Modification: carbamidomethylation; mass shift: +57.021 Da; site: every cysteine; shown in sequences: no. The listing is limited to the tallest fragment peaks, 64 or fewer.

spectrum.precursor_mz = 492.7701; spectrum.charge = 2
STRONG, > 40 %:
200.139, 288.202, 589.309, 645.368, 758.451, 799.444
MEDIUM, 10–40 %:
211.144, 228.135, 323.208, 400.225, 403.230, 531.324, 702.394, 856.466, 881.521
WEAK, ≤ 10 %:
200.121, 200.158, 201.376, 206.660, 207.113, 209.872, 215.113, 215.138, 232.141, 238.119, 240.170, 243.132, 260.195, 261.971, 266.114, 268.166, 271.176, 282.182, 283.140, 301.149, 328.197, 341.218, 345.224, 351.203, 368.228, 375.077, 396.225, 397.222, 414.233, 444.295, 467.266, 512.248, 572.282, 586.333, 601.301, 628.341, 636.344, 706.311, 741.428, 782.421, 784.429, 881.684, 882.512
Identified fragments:
y(2)-NH3+: 271.176
b(3)+: 282.182
APN internal: 283.140
y(2)+: 288.202
a(4)+: 368.228
b(4)+: 396.225
y(3)+: 403.230
y(4)-NH3+: 572.282
y(4)+: 589.309
Sequence: IAPNWDIR
Estimated probability: 90%
Modifications: none
Molecular formula: C45H69N13O12
Calculated monoisotopic mass: 983.5189 Da
Intensity explained: 26%
Bonds covered: 4 of 7
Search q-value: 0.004
Source protein: Serine/threonine-protein kinase ULK4 (ULK4, Q96C45)
Taxon: Homo sapiens
Neutral mass: 983.526 Da
Stretches of unproven order: I1-P3, I7-R8

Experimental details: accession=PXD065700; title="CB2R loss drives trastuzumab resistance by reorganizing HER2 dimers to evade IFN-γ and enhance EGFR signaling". Sample source (organism): Homo sapiens. Enzyme: trypsin. Instrument and fragmentation method: Q Exactive, HCD.